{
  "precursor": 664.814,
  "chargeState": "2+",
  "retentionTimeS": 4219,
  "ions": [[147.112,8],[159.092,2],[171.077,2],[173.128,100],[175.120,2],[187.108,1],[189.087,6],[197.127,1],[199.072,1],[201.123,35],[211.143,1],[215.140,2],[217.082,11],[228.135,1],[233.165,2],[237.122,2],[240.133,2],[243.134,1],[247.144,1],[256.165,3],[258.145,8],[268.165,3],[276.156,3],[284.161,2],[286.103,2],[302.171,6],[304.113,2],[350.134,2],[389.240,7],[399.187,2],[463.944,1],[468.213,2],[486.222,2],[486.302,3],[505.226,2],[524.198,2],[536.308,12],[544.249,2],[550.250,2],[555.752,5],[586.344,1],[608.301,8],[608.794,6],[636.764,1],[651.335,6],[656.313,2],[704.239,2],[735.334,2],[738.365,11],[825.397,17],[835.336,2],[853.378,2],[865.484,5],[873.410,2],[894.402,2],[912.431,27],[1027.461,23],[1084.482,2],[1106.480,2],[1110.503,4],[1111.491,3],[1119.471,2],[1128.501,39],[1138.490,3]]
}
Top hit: SLTDSSSDFLEK (confidence 0.99)
Chemical formula: C56H89N13O24 | Calculated monoisotopic mass: 1327.6143 Da | Matched intensity: 81% | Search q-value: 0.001 | Protein's organism: Rattus norvegicus | Observed mass: 1327.613 Da | Specificity: one end was not made by the enzyme | Residues the ladder does not order: S1-L2
Interpreted peaks: 147.112 [y1] | 173.128 [a2] | 189.087 [int. TD-CO] | 197.127 [int. LT-H2O] | 199.072 [int. TD-H2O] | 201.123 [b2] | 215.140 [int. LT] | 217.082 [int. TD] | 243.134 [int. LE] | 258.145 [y2-H2O] | 276.156 [y2] | 284.161 [b3-H2O] | 286.103 [int. TDS-H2O] | 302.171 [b3] | 304.113 [int. TDS] | 350.134 [int. SDF] | 389.240 [y3] | 399.187 [b4-H2O] | 486.222 [b5-H2O] | 505.226 [y9-H2O++] | 536.308 [y4] | 555.752 [y10-H2O++] | 651.335 [y5] | 738.365 [y6] | 825.397 [y7] | 912.431 [y8] | 1027.461 [y9] | 1110.503 [y10-H2O] | 1128.501 [y10]

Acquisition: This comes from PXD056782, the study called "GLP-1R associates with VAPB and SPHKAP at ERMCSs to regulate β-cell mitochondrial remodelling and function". This sample is of Rattus norvegicus origin. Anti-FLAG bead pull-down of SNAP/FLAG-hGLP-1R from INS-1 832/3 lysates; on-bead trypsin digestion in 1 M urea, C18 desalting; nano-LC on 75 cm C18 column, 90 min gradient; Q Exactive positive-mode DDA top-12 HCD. The sample: material: beta cell line (insulinoma cells); extract: anti-FLAG co-immunoprecipitate, on-bead tryptic digest. Protease for the digest: trypsin. The peptide ions were fragmented by HCD; the mass spectrometer was Q Exactive.